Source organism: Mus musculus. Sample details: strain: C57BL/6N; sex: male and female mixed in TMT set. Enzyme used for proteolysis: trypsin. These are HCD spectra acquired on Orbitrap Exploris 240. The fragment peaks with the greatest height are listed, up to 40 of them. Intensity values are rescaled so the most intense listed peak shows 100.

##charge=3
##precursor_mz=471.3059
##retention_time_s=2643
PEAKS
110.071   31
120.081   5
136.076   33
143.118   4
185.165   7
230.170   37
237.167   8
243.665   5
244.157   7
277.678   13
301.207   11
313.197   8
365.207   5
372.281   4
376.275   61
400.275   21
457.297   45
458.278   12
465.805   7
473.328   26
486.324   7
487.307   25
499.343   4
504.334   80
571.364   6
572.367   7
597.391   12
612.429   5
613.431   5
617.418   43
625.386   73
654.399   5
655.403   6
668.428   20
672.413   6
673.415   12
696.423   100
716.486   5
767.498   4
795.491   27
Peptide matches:
1. (tmt)-AVGPAAVIQK(tmt): 99%
Mods: a TMT 6/10/11-plex tag on the N-terminus and a TMT 6/10/11-plex tag on K10
Elemental formula: C59[13C]8H116N14[15N]2O16
Monoisotopic mass: 1410.8964 Da
From protein: Probable imidazolonepropionase (Amdhd1, Q9DBA8)
Residues: 52-61
Protein's organism: Mus musculus
Residues the ladder does not order: P4-A5
Peak identities:
ion	m/z
y1	376.275
y2	504.334
y3	617.418
y4	716.486
b1	301.207
b2	400.275
b3	457.297
b5	625.386
b6	696.423
b7	795.491
y2-H2O	486.324
y2-NH3	487.307
y2-NH3²⁺	244.157
a2	372.281
a5	597.391
a6	668.428
a7	767.498
cleaved tag	230.170